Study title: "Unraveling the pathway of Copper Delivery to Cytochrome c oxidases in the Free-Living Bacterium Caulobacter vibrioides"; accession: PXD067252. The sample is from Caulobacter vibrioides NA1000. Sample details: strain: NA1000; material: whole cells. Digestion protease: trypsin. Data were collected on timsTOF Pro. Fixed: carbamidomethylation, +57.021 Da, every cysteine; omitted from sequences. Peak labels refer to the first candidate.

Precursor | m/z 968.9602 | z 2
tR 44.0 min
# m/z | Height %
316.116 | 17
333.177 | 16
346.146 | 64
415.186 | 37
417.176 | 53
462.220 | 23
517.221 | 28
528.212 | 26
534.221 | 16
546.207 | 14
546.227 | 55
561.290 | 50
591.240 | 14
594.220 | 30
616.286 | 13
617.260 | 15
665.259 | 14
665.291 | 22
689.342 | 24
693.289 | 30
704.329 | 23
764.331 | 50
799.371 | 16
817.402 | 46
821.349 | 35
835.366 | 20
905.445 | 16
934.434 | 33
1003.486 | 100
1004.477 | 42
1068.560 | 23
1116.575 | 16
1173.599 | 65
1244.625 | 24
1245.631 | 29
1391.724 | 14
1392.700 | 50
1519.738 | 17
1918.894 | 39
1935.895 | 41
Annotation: {"1003.486": "y_8+", "1173.599": "y_10+", "346.146": "b_3+", "546.227": "b_5+", "417.176": "b_4+", "561.290": "y_5+", "764.331": "b_7+", "817.402": "y_7+", "821.349": "b_8+", "934.434": "b_9+", "693.289": "b_6+", "1245.631": "y_11+ M+1", "528.212": "b_5-H2O+", "689.342": "y_6+", "1244.625": "y_11+", "462.220": "y_4+", "316.116": "DAE internal", "333.177": "y_3+", "1116.575": "y_9+"}
Ranking:
* MVDAEFAGIWQQVEADK, probability 99%
Chemical formula: C86H129N21O28S
Calculated monoisotopic mass: 1935.9037 Da
Error: +1.1 ppm
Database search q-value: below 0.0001
Organism: Caulobacter vibrioides
Measured neutral mass: 1935.906 Da
Residues the ladder does not order: M1-D3, A15-K17